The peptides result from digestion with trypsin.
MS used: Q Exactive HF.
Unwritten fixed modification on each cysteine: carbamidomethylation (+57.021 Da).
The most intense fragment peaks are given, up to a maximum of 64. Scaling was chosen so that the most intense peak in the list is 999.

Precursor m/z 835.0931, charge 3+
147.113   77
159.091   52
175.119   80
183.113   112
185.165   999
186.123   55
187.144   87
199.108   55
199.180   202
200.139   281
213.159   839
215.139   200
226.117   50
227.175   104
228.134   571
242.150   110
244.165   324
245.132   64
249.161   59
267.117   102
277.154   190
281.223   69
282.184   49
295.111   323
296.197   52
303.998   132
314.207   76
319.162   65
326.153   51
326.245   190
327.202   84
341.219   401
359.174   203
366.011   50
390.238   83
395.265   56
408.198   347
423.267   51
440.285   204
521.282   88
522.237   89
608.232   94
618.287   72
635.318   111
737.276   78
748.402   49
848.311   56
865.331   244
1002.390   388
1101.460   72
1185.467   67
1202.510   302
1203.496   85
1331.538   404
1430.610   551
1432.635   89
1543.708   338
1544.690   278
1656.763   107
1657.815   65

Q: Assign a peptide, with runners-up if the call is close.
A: VLLNIMYLIVETVHQECEGDK
P(correct): 0.99
Next best: none

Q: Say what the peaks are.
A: {"147.113": "y1", "185.165": "a2", "199.180": "int. LL-CO", "200.139": "int. LN-CO", "213.159": "b2", "227.175": "int. LL", "228.134": "int. LN", "245.132": "int. IM", "249.161": "int. YL-CO", "267.117": "int. MY-CO", "277.154": "int. YL", "295.111": "int. MY", "319.162": "y3", "326.245": "b3", "341.219": "int. LLN", "359.174": "int. NIM", "390.238": "int. YLI", "423.267": "b4-NH3", "440.285": "b4", "521.282": "int. IMYL", "522.237": "int. NIMY", "608.232": "y5", "737.276": "y6", "848.311": "y7-NH3", "865.331": "y7", "1002.390": "y8", "1101.460": "y9", "1185.467": "y10-NH3", "1202.510": "y10", "1331.538": "y11", "1430.610": "y12", "1543.708": "y13", "1656.763": "y14"}

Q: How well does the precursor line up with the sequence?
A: The deviation from the calculated m/z of 835.0906 is +3.0 ppm.

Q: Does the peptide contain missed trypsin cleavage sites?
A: The peptide contains none.

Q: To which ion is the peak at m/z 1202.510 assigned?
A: m/z 1202.510 represents y10, namely the last 10 residues (TVHQECEGDK), charge 1+.

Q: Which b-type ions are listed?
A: b2, b3 and b4.